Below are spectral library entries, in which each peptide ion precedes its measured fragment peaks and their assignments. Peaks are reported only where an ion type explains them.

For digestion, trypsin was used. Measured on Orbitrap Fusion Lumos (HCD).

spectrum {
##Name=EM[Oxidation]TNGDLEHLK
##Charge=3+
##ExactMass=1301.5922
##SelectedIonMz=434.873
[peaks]
102.056 (2785) a1
110.072 (6198) immonium H
129.103 (10000) y1-H2O
130.086 (5156) y1-NH3
147.114 (6520) y1
213.088 (6581) b2-CH4SO
254.649 (4719) y4-H2O²⁺
259.076 (9711) b2-H2O
320.198 (4074) y5²⁺
380.197 (8160) internal-LEH
397.262 (6676) y3
406.223 (5395) y7²⁺
526.305 (5903) y4
639.385 (9327) y5
754.421 (7954) y6
811.443 (5056) y7
}
Assignment confidence: firm

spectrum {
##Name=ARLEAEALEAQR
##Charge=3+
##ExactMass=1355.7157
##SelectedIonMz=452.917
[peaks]
158.094 (528) y1-NH3
175.121 (5100) y1
252.136 (1037) y4²⁺
286.154 (1422) y2-NH3
303.181 (799) y2
357.190 (597) y3-NH3
374.218 (5285) y3
470.276 (2415) b4
485.251 (1522) y4-H2O
486.236 (577) y4-NH3
503.260 (10000) y4
513.322 (830) a5
541.314 (2657) b5
616.348 (3689) y5
642.364 (2324) a6
670.359 (9586) b6
687.385 (2139) y6
713.401 (2888) a7
741.396 (7840) b7
826.490 (910) a8
854.480 (1003) b8
}
Assignment confidence: firm